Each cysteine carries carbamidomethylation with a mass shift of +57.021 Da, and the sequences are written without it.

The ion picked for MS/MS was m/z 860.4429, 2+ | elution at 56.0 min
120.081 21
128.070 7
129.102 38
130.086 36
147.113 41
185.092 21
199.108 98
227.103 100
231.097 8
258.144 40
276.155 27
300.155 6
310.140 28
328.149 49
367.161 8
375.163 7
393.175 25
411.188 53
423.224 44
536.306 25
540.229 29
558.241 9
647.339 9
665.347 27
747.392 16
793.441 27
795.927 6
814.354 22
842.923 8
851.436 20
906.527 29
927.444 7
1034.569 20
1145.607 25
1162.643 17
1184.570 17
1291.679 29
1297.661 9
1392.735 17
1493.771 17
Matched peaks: 147.113 [y1] | 276.155 [y2] | 423.224 [y3] | 536.306 [y4] | 665.347 [y5] | 793.441 [y6] | 906.527 [y7] | 1162.643 [y9] | 1291.679 [y10] | 1392.735 [y11] | 1493.771 [y12] | 747.392 [y12++] | 227.103 [b2] | 328.149 [b3] | 558.241 [b5] | 814.354 [b7] | 927.444 [b8] | 1184.570 [b10] | 1297.661 [b11] | 129.102 [y1-H2O] | 130.086 [y1-NH3] | 258.144 [y2-H2O] | 647.339 [y5-H2O] | 1145.607 [y9-NH3] | 310.140 [b3-H2O] | 411.188 [b4-H2O] | 540.229 [b5-H2O] | 128.070 [a1] | 199.108 [a2] | 300.155 [a3] | 851.436 [prec-H2O++] | 231.097 [int(TE)] | 120.081 [imm(F)]
Match: (+26)-EATTEQQLKELFEK
Confidence: 90%
Calculated mass: 1718.8727 Da
Bond coverage: 11 of 13
Source protein: Betaine--homocysteine S-methyltransferase 1 (BHMT, Q93088)
Position in protein: 387-400
Organism: Homo sapiens
Residues whose order the peaks leave open: E1-A2

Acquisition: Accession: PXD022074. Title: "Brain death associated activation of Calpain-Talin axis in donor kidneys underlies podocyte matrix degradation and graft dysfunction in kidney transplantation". Biological source: Homo sapiens. Biopsies homogenised in RIPA with inhibitors; pools of five per outcome separated by SDS-PAGE, lanes cut into horizontal slices, in-gel reduction, alkylation and trypsin digestion; nano-UHPLC-MS/MS on Q Exactive HF, label-free. Sample conditions: run type: fraction series; material: kidney cortex biopsy, pooled; fraction: gel slice 14. Digested with trypsin. The measurements were made on Q Exactive HF.